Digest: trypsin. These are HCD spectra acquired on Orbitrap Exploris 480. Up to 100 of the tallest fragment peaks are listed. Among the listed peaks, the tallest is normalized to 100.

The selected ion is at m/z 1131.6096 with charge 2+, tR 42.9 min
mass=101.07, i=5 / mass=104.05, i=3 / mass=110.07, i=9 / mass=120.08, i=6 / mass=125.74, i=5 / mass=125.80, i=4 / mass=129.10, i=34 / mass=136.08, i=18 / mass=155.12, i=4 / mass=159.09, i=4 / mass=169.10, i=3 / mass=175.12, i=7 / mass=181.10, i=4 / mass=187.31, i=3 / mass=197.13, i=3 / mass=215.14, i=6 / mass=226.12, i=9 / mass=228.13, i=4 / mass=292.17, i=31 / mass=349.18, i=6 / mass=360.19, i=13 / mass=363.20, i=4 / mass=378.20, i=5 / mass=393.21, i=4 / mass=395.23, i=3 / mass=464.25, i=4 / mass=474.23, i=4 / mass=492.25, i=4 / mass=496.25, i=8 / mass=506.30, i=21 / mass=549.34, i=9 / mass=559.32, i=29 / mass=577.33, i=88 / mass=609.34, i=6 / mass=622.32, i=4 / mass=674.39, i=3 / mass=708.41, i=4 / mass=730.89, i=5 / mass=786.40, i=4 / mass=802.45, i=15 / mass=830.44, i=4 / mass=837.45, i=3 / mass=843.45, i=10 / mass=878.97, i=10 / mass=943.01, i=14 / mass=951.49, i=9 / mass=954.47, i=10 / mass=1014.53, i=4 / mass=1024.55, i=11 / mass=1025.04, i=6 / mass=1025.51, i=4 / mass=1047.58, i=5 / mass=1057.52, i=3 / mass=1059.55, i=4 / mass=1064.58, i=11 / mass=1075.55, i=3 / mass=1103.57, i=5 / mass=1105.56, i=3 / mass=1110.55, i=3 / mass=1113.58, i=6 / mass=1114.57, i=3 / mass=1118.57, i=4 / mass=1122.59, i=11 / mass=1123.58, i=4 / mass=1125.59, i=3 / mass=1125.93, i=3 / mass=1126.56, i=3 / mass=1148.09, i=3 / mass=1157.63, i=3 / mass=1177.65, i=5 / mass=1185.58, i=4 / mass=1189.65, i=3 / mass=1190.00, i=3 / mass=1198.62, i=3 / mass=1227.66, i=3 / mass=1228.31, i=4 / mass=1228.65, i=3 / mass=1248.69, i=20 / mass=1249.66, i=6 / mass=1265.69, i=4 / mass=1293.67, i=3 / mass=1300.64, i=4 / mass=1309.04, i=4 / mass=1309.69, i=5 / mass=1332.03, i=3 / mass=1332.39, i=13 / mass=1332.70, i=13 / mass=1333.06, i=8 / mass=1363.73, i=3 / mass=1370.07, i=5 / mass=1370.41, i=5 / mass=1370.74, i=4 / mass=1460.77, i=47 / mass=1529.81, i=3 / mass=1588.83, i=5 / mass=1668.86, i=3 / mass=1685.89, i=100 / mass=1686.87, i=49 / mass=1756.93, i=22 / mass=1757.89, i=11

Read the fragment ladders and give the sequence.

Taking the precursor at m/z 1131.6096 with its charge of 2+, we get a neutral mass of 2261.205 Da.

Starting from water plus a proton (19.018), the y series reads from the C-terminus:
y1 175.12: +156.10 = R
y3 349.18: +174.06 = a gap consistent with A + C, or S + S
y4 496.25: +147.07 = F
y5 609.34: +113.09 = L/I
y6 708.41: +99.07 = V
y7 837.45: +129.04 = E
y8 951.49: +114.04 = N
y9 1064.58: +113.09 = L/I
y10 1177.65: +113.07 = L/I
y11 1248.69: +71.04 = A
y12 1363.73: +115.04 = D
y13 1460.77: +97.04 = P
y14 1588.83: +128.06 = Q
y15 1685.89: +97.06 = P
y16 1756.93: +71.04 = A
What remains between the final y ion and the whole peptide (MH+)? 505.28 = a stretch that the mass alone does not identify

b ladder, starting at 1.007 for a proton, read from the N-terminus:
b2 215.14: +214.13 = a gap consistent with L/I + T
b3 378.20: +163.06 = Y
b4 506.30: +128.10 = K
b5 577.33: +71.03 = A
b6 674.39: +97.06 = P
b7 802.45: +128.06 = Q
b9 1014.53: +212.08 = a gap consistent with D + P

The steps fix [214.13]YKAPQPDALLNEVLF[174.06]R, where a mass stands for residues that they leave open. Read L as L or I.

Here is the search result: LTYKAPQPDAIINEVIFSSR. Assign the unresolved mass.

214.13: LT, 214.132 by calculation
174.06: SS, 174.064 by calculation
Peptide mass: 2261.206 Da (calculated).

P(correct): 99%
Explained peaks: 175.12: y1; 349.18: y3; 496.25: y4; 609.34: y5; 708.41: y6; 837.45: y7; 951.49: y8; 1064.58: y9; 1177.65: y10; 1248.69: y11; 1363.73: y12; 1460.77: y13; 730.89: y13^2+; 1588.83: y14; 1685.89: y15; 843.45: y15^2+; 1756.93: y16; 878.97: y16^2+; 943.01: y17^2+; 1024.55: y18^2+; 215.14: b2; 378.20: b3; 506.30: b4; 577.33: b5; 674.39: b6; 802.45: b7; 1014.53: b9; 786.40: y14-17^2+; 1668.86: y15-17; 197.13: b2-18; 360.19: b3-18; 559.32: b5-18; 549.34: a5; 1122.59: precursor-18^2+; 169.10: internal AP; 226.12: internal PQ; 228.13: internal IN; 292.17: internal YK; 363.20: internal YKA; 393.21: internal TYK; 464.25: internal TYKA; 622.32: internal PQPDAI; 101.07: imm Q; 120.08: imm F; 136.08: imm Y